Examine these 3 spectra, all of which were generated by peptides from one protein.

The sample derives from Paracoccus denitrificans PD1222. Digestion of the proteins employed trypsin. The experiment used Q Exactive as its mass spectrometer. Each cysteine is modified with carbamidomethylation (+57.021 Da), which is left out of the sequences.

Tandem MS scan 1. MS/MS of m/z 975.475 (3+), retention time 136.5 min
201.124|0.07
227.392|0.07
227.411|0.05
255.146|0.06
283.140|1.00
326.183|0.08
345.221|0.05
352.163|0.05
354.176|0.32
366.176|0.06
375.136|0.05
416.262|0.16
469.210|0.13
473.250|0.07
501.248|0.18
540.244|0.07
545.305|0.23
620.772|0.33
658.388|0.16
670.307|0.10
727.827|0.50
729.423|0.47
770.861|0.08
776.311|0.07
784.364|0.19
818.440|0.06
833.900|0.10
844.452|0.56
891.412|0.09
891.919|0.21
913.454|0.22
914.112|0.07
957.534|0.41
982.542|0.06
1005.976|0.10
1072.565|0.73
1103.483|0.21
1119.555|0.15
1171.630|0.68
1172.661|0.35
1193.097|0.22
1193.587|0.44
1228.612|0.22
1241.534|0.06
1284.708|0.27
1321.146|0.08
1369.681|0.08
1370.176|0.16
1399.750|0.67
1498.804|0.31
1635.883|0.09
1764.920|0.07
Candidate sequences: {"GEPGQAFCDVVEHVDIVDLDALEAVAR": "99%"}
What each peak is:
ion	m/z
PGQ internal	283.14
y3	345.22
HVD internal	352.16
PGQA internal	354.18
VEH internal	366.18
CDV internal	375.14
y4	416.26
b5	469.21
PGQAF internal	501.25
b6	540.24
y5	545.31
y6	658.39
y7	729.42
y15^2+	818.44
y8	844.45
y25^3+	913.45
y9	957.53
y10	1072.57
y20^2+	1119.56
y11	1171.63
y21^2+	1193.10
y22^2+	1228.61
y12	1284.71
y24^2+	1321.15
y25^2+	1369.68
y25^2+ M+1	1370.18
y13	1399.75
y14	1498.80
y15	1635.88
y16	1764.92

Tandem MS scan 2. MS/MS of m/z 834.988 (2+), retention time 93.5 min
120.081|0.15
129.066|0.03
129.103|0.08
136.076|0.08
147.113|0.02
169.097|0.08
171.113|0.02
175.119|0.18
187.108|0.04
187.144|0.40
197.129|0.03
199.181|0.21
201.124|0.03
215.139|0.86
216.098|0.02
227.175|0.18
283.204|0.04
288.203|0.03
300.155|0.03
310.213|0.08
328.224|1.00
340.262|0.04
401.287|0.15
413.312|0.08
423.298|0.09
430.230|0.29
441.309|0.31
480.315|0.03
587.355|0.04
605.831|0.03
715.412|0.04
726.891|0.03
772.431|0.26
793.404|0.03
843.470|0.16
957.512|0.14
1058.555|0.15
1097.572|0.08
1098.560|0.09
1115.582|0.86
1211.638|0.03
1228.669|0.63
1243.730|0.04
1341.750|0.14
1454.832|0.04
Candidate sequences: {"TILILGTNAGQADLIR": "99%"}
What each peak is:
ion	m/z
AG internal	129.07
LG internal	171.11
y1	175.12
a2	187.14
b2-H2O	197.13
IL-CO internal	199.18
b2	215.14
TN internal	216.10
IL internal	227.18
y2	288.20
ADL internal	300.16
b3-H2O	310.21
b3	328.22
ILI internal	340.26
y3	401.29
a4	413.31
b4-H2O	423.30
b4	441.31
y5	587.36
y12-H2O^2+	605.83
y6	715.41
y7	772.43
y8	843.47
y9	957.51
y10	1058.56
y11-H2O	1097.57
y11-NH3	1098.56
y11	1115.58
y12-NH3	1211.64
y12	1228.67
y13	1341.75
y14	1454.83

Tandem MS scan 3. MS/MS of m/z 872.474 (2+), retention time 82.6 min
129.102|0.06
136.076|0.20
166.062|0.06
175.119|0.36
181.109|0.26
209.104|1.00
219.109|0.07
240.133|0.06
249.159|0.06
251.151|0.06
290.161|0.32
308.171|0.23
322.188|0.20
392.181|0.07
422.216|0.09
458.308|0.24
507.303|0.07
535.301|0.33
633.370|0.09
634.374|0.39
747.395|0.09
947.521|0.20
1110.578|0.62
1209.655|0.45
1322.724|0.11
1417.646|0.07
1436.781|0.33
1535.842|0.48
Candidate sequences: {"HAVNLVYSISSDVAIR": "99%"}
What each peak is:
ion	m/z
imm Y	136.08
y1	175.12
a2	181.11
b2	209.10
b3-H2O	290.16
b3	308.17
b4	422.22
y4	458.31
a5	507.30
b5	535.30
b6	634.37
y7	747.40
y9	947.52
y10	1110.58
y11	1209.66
y12	1322.72
y13	1436.78
y14	1535.84

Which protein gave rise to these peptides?
ATP-dependent carboxylate-amine ligase domain protein, ATP-grasp (Pden_3552, A1B7X8).

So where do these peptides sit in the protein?
TILILGTNAGQADLIR (4-19), GEPGQAFCDVVEHVDIVDLDALEAVAR (36-62), HAVNLVYSISSDVAIR (64-79).

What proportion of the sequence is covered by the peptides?
Residue count: 59 covered of 373 total (16%).